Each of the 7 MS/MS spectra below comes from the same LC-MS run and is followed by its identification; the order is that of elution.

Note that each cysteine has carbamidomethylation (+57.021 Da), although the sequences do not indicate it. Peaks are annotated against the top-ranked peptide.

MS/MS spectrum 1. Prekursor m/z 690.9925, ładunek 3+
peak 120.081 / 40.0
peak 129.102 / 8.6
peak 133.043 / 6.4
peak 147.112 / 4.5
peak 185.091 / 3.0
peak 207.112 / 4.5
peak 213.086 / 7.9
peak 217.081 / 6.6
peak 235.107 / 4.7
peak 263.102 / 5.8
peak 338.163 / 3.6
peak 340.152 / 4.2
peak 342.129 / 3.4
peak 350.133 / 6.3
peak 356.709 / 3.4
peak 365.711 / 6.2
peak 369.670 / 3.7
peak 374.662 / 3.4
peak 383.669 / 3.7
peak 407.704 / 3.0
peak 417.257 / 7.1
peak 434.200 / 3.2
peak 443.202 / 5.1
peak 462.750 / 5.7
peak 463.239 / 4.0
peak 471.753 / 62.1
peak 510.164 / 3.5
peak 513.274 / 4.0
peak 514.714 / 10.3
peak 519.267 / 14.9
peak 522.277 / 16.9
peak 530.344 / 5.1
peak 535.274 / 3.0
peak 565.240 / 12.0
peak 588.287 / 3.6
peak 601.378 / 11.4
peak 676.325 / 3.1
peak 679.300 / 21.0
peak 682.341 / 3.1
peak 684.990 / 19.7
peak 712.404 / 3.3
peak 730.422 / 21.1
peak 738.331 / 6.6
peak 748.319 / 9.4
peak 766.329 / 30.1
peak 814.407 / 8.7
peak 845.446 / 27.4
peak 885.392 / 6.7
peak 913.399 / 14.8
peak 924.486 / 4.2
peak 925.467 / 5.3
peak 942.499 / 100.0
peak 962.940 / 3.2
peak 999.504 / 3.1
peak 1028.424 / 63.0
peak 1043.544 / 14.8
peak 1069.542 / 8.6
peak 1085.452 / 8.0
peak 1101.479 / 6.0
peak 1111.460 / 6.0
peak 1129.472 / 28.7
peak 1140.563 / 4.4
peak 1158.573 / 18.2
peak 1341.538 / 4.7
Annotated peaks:
120.081  imm. F
129.102  y1-H2O
133.043  imm. C(cam)
147.112  y1
185.091  PD-CO internal
207.112  SF-CO internal
213.086  PD internal
217.081  DT internal
235.107  SF internal
263.102  FD internal
340.152  b6++
342.129  PDE internal
350.133  SFD internal
356.709  y6-H2O++
365.711  y6++
374.662  b7-H2O++
383.669  b7++
417.257  y3
462.750  y8-H2O++
463.239  y8-NH3++
471.753  y8++
510.164  CSFD internal
513.274  y9-H2O++
514.714  b9++
519.267  b5
522.277  y9++
530.344  y4
565.240  b10++
601.378  y5
679.300  b6
684.990  prec-H2O+++
712.404  y6-H2O
730.422  y6
738.331  a7
748.319  b7-H2O
766.329  b7
845.446  y7
913.399  b8
924.486  y8-H2O
925.467  y8-NH3
942.499  y8
962.940  b17++
1028.424  b9
1043.544  y9
1101.479  a10
1111.460  b10-H2O
1129.472  b10
1140.563  y10-H2O
1158.573  y10
1341.538  b12
ID: GRGTFCSFDTPDEAIRNK (prob. 98%)
Elemental formula: C87H135N27O30S
Explained intensity: 91%
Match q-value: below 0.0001
Neutral mass: 2069.956 Da

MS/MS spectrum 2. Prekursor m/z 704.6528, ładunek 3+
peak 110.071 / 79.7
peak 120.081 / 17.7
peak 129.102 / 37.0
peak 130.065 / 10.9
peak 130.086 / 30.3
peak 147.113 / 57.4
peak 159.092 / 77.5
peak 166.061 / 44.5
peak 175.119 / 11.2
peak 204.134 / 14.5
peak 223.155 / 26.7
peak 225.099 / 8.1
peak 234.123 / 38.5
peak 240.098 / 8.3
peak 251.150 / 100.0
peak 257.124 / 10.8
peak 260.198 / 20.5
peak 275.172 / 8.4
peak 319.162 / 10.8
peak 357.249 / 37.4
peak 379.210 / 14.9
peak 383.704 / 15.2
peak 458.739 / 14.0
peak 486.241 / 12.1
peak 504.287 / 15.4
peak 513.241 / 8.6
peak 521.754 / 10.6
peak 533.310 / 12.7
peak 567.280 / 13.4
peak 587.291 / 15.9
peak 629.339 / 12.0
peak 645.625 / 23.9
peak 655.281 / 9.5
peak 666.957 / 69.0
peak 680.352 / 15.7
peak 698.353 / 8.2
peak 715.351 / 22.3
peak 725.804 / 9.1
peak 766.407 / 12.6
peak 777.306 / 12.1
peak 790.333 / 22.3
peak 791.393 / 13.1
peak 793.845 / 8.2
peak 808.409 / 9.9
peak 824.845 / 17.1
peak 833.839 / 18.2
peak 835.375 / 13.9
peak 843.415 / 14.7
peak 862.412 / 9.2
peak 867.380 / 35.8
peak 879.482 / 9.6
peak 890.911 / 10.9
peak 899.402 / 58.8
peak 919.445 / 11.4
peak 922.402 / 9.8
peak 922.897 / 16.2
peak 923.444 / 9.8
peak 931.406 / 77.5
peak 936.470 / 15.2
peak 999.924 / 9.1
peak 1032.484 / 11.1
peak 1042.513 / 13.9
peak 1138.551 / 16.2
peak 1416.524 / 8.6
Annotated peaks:
110.071  imm. H
120.081  imm. F
129.102  y1-H2O
130.086  y1-NH3
147.113  y1
159.092  imm. W
223.155  a2
251.150  b2
260.198  y2
379.210  b3
533.310  y4
666.957  y15+++
725.804  b11++
790.333  b12++
791.393  y6
793.845  y12++
824.845  b13-H2O++
833.839  b13++
835.375  y13-CH4SO++
867.380  y13++
899.402  y14-CH4SO++
922.402  y14-H2O++
922.897  y14-NH3++
931.406  y14++
999.924  y15++
ID: LHQFFRDM[Oxidation]DDEESWIK (prob. 99%)
Elemental formula: C94H134N24O30S
Explained intensity: 60%
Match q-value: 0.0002
Neutral mass: 2110.937 Da

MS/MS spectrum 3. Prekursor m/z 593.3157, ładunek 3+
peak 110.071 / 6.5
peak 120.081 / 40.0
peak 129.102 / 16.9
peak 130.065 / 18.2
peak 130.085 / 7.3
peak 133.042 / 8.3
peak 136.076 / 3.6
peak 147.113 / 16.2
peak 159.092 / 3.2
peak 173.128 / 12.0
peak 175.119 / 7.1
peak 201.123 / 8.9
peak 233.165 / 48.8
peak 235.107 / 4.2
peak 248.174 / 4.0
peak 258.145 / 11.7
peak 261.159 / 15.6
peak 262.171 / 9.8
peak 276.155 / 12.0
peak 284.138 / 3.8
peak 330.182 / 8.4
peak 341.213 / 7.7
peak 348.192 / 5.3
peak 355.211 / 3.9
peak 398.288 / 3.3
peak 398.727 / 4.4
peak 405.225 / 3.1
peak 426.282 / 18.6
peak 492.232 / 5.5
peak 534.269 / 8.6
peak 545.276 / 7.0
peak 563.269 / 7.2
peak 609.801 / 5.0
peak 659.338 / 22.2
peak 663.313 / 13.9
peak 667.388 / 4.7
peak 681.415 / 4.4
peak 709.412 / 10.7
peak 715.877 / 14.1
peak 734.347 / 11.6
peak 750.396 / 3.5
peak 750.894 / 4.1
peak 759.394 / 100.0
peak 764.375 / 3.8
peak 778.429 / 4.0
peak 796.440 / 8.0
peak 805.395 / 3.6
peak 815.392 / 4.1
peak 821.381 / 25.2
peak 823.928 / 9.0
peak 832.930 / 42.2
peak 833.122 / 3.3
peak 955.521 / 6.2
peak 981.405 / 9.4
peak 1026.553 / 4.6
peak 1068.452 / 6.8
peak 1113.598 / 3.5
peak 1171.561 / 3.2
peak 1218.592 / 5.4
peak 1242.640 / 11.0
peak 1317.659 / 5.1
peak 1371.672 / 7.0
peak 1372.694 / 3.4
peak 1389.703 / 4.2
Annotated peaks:
120.081  imm. F
129.102  y1-H2O
130.085  y1-NH3
147.113  y1
173.128  SI-CO internal
201.123  SI internal
233.165  a2
235.107  FS internal
258.145  y2-H2O
261.159  b2
276.155  y2
330.182  b3-H2O
348.192  b3
492.232  y4
545.276  y9++
563.269  y5
609.801  y10++
659.338  y11++
715.877  y12++
750.396  y13-H2O++
750.894  y13-H2O++ isotope
759.394  y13++
805.395  y7
823.928  y14-H2O++
832.930  y14++
1218.592  y10
1317.659  y11
ID: IFSIVEQRLEASEEK (prob. 99%)
Elemental formula: C78H128N20O27
Explained intensity: 62%
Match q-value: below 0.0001
Neutral mass: 1776.925 Da
Probably mixed in: VRGLPWSCSAEEVMR [z=3] - y1 175.119, y3 405.225, b4 426.282, y4 534.269, y5 663.313, b6 709.412, y6 734.347, y7 821.381

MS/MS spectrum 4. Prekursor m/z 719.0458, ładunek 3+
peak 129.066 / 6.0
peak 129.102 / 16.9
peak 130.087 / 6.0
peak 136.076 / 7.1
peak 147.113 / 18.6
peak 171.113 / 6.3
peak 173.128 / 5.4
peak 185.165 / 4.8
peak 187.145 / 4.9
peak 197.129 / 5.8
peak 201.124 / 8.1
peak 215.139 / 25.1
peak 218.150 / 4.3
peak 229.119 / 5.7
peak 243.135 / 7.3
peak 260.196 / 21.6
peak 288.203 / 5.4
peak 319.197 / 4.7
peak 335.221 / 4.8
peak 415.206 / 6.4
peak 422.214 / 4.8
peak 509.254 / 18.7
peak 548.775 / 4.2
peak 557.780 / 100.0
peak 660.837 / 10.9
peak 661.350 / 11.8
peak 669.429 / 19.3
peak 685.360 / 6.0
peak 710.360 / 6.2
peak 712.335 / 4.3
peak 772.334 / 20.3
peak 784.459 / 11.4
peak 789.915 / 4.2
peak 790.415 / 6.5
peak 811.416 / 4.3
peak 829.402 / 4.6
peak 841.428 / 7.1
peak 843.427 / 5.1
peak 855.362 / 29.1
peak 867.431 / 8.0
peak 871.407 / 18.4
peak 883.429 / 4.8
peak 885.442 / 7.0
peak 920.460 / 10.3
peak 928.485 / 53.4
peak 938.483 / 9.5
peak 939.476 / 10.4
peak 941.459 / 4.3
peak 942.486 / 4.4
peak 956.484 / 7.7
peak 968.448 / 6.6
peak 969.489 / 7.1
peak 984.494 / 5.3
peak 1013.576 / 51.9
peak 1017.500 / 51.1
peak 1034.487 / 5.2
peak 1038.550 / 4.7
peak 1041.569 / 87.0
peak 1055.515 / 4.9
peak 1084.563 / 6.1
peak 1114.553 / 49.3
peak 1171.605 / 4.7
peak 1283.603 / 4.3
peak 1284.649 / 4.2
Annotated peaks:
129.102  y1-H2O
130.087  y1-NH3
147.113  y1
171.113  GL internal
201.124  DL-CO internal
229.119  DL internal
260.196  y2
509.254  y9++
548.775  y10-H2O++
557.780  y10++
685.360  b6
928.485  b9
1013.576  a10
1017.500  y9
1041.569  b10
1114.553  y10
1284.649  y12
ID: SENRVVVSGLPPSGSWQDLK (prob. 90%)
Elemental formula: C94H151N27O31
Explained intensity: 58%
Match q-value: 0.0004
Neutral mass: 2154.116 Da

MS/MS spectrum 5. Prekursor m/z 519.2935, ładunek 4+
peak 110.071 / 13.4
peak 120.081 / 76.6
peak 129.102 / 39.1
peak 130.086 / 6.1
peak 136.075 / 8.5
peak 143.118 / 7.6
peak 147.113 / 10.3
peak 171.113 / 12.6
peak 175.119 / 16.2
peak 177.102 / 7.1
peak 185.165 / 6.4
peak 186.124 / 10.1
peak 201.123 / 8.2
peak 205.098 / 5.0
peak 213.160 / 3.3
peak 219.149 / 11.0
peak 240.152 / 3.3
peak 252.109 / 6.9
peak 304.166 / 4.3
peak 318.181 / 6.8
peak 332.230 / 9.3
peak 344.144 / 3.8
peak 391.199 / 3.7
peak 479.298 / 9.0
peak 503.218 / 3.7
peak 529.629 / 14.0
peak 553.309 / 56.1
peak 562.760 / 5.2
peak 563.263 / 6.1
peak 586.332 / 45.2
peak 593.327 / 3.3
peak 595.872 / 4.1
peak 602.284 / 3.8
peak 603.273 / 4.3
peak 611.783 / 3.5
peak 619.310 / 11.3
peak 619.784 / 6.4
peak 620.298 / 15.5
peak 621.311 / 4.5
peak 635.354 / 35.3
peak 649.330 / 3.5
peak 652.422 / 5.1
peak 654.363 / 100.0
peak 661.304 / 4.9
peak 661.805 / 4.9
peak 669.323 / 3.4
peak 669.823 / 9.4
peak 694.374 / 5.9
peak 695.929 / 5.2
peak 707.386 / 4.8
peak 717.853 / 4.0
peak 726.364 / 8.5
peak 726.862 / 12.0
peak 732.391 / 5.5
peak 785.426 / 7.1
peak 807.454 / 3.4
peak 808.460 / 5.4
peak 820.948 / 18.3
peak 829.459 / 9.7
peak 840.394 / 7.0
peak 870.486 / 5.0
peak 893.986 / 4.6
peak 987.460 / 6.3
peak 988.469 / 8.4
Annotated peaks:
120.081  imm. F
143.118  a2
171.113  b2
175.119  y1
177.102  GF-CO internal
185.165  VI-CO internal
205.098  GF internal
213.160  VI internal
304.166  GFV internal
318.181  b3
529.629  y13+++
553.309  y14+++
586.332  y15+++
593.327  y9-H2O++
635.354  y16+++
649.330  y5
654.363  y17+++
707.386  y11-NH3++
785.426  y13-NH3++
820.948  y14-NH3++
829.459  y14++
870.486  y15-NH3++
ID: LGFVAGVINRERIPTFER (prob. 90%)
Elemental formula: C94H152N28O25
Explained intensity: 59%
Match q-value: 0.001
Neutral mass: 2073.145 Da

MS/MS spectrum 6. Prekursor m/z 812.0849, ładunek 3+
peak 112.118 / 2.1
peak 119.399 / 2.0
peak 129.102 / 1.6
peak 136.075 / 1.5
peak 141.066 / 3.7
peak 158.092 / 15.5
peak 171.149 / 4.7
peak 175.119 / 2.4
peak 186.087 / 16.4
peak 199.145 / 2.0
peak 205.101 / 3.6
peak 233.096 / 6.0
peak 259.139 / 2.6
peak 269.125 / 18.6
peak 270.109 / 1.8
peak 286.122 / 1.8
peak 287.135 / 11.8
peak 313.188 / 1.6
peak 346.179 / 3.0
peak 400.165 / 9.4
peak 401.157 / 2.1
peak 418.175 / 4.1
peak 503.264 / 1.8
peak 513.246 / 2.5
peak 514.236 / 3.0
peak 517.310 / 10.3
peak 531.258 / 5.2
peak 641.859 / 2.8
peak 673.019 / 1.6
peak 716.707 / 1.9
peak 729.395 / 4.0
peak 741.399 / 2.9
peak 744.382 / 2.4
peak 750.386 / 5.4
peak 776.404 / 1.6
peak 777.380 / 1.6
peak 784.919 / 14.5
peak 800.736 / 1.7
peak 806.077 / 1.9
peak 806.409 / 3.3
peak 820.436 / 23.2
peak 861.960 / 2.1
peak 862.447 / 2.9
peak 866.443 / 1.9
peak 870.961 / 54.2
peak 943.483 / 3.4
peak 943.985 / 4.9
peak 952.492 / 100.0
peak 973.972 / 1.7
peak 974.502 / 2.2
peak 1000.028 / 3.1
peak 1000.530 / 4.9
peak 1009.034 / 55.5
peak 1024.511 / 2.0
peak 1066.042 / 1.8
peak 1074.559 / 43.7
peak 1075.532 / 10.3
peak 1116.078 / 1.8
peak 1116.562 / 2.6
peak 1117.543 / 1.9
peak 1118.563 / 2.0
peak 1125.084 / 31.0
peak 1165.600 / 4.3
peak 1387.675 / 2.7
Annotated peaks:
136.075  imm. Y
158.092  a2
175.119  y1
186.087  b2
205.101  TM-CO internal
233.096  TM internal
259.139  a3
269.125  b3-H2O
270.109  b3-NH3
287.135  b3
346.179  TML internal
400.165  b4-H2O
418.175  b4
503.264  y9-NH3++
513.246  b5-H2O
514.236  b5-NH3
517.310  y5
531.258  b5
641.859  y11++
716.707  y19+++
729.395  y7
741.399  y13++
750.386  y20+++
776.404  y14-NH3++
784.919  y14++
806.077  prec-H2O+++
806.409  prec-NH3+++
820.436  y15++
861.960  y16-H2O++
862.447  y16-NH3++
866.443  y8
870.961  y16++
943.483  y17-H2O++
943.985  y17-NH3++
952.492  y17++
1000.028  y18-H2O++
1000.530  y18-NH3++
1009.034  y18++
1066.042  y19-NH3++
1074.559  y19++
1116.078  y20-H2O++
1116.562  y20-NH3++
1125.084  y20++
ID: NATMLYTASQAFLRHPDVAATR (prob. 90%)
Elemental formula: C106H168N32O32S
Explained intensity: 90%
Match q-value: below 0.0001
Neutral mass: 2433.233 Da

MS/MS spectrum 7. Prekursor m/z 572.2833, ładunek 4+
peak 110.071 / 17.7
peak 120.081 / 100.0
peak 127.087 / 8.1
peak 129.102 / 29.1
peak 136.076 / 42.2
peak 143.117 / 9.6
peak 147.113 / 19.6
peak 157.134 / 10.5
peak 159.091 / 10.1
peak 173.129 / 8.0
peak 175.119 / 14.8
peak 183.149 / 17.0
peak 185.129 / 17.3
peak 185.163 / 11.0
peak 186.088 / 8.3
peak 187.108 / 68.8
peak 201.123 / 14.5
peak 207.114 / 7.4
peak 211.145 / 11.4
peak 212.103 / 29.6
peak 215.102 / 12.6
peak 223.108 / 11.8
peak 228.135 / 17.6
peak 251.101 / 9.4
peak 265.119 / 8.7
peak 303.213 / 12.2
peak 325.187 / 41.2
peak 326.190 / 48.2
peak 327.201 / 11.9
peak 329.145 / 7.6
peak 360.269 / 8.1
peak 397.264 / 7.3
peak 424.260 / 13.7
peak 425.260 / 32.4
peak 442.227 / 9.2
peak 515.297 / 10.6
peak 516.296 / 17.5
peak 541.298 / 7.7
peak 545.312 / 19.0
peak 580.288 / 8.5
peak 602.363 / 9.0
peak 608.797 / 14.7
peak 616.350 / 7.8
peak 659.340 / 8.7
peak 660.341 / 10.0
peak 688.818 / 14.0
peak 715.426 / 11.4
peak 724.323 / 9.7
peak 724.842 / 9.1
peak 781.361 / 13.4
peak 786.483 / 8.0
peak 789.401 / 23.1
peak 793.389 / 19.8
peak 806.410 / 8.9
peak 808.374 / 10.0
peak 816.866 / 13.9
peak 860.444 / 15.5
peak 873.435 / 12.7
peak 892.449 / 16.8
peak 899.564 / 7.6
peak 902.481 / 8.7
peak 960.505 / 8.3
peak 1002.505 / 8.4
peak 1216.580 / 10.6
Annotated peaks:
129.102  y1-H2O
147.113  y1
159.091  imm. W
187.108  a2
215.102  b2
228.135  GGI internal
303.213  y2
327.201  VGGI internal
329.145  b4
442.227  b5
541.298  b6
580.288  y9++
608.797  y10++
688.818  y11++
724.323  y12++
781.361  y13++
789.401  y6
816.866  y14++
902.481  y7
1216.580  y10
ID: DVGGIVLANACGPCIGQWDRK (prob. 99%)
Elemental formula: C97H156N30O30S2
Explained intensity: 31%
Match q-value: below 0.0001
Neutral mass: 2285.104 Da

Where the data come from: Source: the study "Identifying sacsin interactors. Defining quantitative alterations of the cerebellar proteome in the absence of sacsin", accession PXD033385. Species listed for the study: Homo sapiens and Mus musculus. The sample: strain: C57BL/6; material: cerebellum; genotype: Sacs knockout; extract: whole tissue lysate (8 M urea); method: Orbitrap Exploris 480. Protein digestion was performed with trypsin. Frag. method: HCD.